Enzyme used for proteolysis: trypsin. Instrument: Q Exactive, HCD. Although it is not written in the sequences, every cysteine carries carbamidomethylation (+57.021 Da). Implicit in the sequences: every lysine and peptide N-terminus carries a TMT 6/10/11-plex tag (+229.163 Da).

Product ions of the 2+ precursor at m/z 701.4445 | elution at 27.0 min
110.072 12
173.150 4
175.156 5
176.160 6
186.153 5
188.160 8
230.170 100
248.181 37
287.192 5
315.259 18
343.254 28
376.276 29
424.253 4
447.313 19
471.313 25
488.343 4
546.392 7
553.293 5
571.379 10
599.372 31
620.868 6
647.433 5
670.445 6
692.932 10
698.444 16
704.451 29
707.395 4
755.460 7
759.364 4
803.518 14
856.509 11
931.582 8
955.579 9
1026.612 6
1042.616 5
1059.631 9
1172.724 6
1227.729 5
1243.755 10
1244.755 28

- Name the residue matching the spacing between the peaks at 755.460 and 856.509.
  Difference 101.049, in line with threonine (T) (residue mass 101.048).

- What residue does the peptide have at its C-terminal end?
  Lysine, i.e. K.

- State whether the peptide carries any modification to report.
  No, there is none to report.

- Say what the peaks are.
  y1+ +K (376.28); y2+ +A (447.31); y4+ +TV (647.43); y5+ +G (704.45); y6+ +V (803.52); y7+ +Q (931.58); y8+ +Q (1059.63); b1+ +L (343.25); b2+ +Q (471.31); b3+ +Q (599.37); b4+ +V (698.44); b5+ +G (755.46); b6+ +T (856.51); b7+ +V (955.58); b8+ +A (1026.61); y8-NH3+ (1042.62); a1+ (315.26); a3+ (571.38); a4+ (670.45); precursor-NH3++ (692.93); cleaved tag (230.17)

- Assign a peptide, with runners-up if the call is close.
  LQQVGTVAK
Estimated confidence: 0.99

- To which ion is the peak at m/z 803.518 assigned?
  The ion observed at m/z 803.518 is y6+. It represents the last 6 residues (VGTVAK), charge 1+.

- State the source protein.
  Mitochondrial amidoxime reducing component 2 (MTARC2, Q969Z3), residues 51 to 59.

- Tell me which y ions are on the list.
  y1, y2, y4, y5, y6, y7 and y8.

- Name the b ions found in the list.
  b1, b2, b3, b4, b5, b6, b7 and b8.